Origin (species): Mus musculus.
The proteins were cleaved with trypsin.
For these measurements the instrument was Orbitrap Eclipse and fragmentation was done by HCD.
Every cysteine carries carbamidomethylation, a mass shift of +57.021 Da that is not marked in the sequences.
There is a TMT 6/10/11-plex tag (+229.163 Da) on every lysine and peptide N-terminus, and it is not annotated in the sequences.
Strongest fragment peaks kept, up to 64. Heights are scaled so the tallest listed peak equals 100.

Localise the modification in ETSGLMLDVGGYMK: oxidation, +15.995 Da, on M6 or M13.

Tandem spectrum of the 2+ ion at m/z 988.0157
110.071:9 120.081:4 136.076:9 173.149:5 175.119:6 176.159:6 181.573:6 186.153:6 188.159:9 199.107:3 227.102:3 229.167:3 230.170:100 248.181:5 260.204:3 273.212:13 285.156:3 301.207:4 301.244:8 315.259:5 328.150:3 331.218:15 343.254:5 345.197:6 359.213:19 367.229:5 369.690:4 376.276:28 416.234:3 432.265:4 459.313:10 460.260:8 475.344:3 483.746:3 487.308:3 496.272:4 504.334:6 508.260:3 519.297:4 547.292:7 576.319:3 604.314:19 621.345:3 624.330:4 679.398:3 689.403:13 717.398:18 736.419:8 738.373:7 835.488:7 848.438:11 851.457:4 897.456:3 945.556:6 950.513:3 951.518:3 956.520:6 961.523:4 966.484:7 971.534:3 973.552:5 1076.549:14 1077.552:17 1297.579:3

Compatible with b6 at 848.438, b7 at 961.523 and b8 at 1076.549: M13. Not compatible: M6. The site is M13: ETSGLMLDVGGYM[+15.9949]K.

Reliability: 99%
Assigned peaks: tag ion at 230.170; y1 at 376.276; b4 at 604.314; b1 at 359.213; b5 at 717.398; b8 M+1 at 1077.552; a1 at 331.218; b8 at 1076.549; a5 at 689.403; b6 at 848.438; y2-CH4SO at 459.313; imm. Y at 136.076; y5-CH4SO at 736.419; b2 at 460.260; y6-CH4SO at 835.488; b3 at 547.292; b7 at 961.523; a2 at 432.265; a3 at 519.297; y4-CH4SO at 679.398; y7-CH4SO M+1 at 951.518; y7-CH4SO at 950.513; a4 at 576.319